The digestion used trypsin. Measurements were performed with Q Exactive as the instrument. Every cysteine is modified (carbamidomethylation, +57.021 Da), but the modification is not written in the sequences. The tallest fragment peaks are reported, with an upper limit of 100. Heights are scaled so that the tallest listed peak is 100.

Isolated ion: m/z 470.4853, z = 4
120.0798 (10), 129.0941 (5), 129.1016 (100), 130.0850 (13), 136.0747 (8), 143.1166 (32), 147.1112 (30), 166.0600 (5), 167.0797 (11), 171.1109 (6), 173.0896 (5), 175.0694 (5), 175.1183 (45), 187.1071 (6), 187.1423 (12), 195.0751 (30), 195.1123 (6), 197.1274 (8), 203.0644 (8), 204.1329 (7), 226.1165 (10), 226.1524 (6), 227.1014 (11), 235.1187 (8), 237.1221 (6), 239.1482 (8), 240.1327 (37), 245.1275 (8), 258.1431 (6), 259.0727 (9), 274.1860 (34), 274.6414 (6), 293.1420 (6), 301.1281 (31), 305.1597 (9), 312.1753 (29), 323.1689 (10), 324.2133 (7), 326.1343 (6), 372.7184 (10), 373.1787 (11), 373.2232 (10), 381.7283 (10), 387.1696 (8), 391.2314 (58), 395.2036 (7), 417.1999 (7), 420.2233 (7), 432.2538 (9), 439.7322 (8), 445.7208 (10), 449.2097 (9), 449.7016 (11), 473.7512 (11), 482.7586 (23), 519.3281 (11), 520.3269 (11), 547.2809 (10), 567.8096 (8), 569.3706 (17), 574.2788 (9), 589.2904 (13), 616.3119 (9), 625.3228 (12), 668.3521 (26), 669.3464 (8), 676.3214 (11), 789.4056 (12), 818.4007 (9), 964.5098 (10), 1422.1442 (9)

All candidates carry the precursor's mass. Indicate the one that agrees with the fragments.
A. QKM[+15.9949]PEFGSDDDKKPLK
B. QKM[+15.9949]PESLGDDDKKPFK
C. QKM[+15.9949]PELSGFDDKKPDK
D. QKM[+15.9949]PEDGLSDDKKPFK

D

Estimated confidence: 0.99
Assigned peaks:
m/z 120.0798: b2-H2O++
m/z 129.1016: y1-H2O+
m/z 130.0850: y1-NH3+
m/z 147.1112: y1+
m/z 239.1482: b2-H2O+
m/z 240.1327: b2-NH3+
m/z 258.1431: int(GLS)
m/z 324.2133: y5++
m/z 372.7184: y6-H2O++
m/z 373.2232: y3-H2O+
m/z 381.7283: y6++
m/z 387.1696: b3-NH3+
m/z 391.2314: y3+
m/z 449.2097: b8-H2O++
m/z 449.7016: b8-NH3++
m/z 473.7512: y8-H2O++
m/z 482.7586: y8++
m/z 519.3281: y4+
m/z 567.8096: y10++
m/z 616.3119: y11-H2O++
m/z 625.3228: y11++
m/z 964.5098: y8+